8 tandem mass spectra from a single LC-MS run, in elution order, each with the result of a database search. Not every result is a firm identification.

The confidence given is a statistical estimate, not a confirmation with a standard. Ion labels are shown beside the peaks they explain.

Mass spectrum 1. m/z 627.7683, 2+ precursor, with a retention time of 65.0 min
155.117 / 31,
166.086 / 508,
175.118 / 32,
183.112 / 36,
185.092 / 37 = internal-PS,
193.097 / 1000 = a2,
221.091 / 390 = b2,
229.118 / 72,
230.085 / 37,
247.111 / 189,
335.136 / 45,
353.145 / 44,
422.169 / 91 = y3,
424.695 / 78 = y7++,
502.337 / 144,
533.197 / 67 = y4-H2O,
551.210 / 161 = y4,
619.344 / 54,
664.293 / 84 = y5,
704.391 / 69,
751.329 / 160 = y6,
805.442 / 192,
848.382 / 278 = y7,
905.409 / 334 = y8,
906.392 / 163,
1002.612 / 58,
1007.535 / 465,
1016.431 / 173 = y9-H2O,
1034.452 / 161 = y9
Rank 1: GYEGPSLEC(cam)DK
How sure: firm, 99%
Further peaks fit a co-eluting peptide: VM(ox)TTTSDLITR (2+), giving 175.118 y1 | 247.111 b2 | 502.337 y4 | 704.391 y6 | 805.442 y7 | 1007.535 y9

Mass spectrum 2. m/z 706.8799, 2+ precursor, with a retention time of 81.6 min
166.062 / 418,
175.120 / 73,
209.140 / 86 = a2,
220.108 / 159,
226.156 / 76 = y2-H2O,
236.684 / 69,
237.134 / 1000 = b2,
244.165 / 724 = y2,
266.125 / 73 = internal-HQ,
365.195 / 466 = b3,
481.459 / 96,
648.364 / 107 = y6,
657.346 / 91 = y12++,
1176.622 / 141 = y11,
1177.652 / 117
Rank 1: VHQVDSVGVFTPK
How sure: good, 90%

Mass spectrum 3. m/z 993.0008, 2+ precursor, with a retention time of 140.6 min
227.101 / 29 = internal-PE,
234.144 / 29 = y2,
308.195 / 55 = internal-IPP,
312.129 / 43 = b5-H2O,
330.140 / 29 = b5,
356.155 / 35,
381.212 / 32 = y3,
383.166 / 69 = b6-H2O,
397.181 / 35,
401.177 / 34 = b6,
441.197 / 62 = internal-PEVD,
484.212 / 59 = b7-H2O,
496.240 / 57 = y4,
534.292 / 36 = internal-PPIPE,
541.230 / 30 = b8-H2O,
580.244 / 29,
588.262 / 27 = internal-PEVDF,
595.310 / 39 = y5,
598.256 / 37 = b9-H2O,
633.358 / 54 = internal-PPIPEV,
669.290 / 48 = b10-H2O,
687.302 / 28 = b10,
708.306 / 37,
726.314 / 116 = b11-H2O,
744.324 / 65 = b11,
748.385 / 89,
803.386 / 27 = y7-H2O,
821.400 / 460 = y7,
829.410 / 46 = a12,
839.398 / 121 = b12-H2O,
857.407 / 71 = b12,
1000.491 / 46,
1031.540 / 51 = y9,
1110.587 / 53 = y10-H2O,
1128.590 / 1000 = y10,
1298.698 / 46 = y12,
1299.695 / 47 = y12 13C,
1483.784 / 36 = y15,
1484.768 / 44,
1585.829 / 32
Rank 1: SGGAGATGGAGIPPIPEVDFSK
How sure: firm, 99%

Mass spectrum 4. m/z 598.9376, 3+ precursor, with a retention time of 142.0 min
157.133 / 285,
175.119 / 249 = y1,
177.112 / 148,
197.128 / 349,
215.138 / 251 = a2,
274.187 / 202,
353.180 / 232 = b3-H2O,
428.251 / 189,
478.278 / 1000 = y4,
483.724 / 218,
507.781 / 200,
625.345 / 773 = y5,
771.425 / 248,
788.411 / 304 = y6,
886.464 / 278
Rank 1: ELQSC(cam)M(ox)QNYFGVFR
How sure: good, 90%

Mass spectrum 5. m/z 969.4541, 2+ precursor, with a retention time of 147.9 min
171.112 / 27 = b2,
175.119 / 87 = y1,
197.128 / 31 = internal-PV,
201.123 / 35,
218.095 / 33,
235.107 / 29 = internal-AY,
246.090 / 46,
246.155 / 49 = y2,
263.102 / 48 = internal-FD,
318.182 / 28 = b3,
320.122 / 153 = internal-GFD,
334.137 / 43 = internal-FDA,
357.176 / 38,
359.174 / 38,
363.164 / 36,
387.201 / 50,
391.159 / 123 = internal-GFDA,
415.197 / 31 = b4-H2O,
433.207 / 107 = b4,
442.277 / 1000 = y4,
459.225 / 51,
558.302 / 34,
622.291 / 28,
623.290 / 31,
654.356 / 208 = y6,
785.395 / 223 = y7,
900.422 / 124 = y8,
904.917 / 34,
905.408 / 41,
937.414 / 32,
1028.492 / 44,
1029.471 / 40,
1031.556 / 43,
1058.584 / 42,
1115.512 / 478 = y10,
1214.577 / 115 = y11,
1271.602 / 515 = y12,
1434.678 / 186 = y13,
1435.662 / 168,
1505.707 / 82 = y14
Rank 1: LGFDAYGVSQDMPDPVAR
How sure: firm, 99%

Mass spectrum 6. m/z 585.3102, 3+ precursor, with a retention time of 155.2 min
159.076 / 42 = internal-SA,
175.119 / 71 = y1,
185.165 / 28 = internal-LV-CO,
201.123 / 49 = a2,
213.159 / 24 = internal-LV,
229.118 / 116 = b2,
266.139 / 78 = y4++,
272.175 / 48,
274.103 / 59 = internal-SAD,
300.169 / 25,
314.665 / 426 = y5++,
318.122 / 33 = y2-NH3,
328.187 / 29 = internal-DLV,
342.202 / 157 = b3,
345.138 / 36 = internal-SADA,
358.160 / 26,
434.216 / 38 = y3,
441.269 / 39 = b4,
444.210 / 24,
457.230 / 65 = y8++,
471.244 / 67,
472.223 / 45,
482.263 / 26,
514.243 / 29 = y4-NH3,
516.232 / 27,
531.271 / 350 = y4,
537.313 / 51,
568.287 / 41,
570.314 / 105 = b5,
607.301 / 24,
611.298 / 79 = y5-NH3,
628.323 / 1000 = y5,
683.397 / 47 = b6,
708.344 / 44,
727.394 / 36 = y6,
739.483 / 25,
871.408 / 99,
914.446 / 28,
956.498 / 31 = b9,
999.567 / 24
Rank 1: LDLVEISADAVPPVC(cam)R
How sure: firm, 99%

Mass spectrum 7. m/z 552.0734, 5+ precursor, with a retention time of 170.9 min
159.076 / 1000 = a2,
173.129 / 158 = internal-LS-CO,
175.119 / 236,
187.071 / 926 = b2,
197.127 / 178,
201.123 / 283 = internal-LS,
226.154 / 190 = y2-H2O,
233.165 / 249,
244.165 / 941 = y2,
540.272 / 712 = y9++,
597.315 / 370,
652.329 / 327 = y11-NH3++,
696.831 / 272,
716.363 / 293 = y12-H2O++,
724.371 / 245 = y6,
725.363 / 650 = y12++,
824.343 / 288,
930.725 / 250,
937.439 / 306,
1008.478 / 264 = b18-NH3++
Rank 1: GELSNQHIDELAEQIAHFHQNTPK
How sure: tentative, 60%

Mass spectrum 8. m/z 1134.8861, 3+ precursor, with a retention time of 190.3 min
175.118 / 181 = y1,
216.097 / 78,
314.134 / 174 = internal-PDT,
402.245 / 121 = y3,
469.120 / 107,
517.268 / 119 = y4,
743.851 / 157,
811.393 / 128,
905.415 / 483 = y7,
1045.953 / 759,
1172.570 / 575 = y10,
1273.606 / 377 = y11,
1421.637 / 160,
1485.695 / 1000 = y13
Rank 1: ADAGLILSEATAVTPMGVGYPDTPGIWSDDQVR
How sure: tentative, 60%

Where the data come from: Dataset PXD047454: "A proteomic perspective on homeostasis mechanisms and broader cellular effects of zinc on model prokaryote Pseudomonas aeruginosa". Sample species: Pseudomonas aeruginosa PAO1. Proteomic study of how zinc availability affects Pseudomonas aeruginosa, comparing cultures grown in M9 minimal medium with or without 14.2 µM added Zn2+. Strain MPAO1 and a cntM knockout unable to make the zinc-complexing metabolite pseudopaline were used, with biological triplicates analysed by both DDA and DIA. Recorded for this sample: material: cells; medium: M9 minimal medium; time: 16 h (mid-log phase). enzyme=trypsin. Note that the instrument was Q Exactive.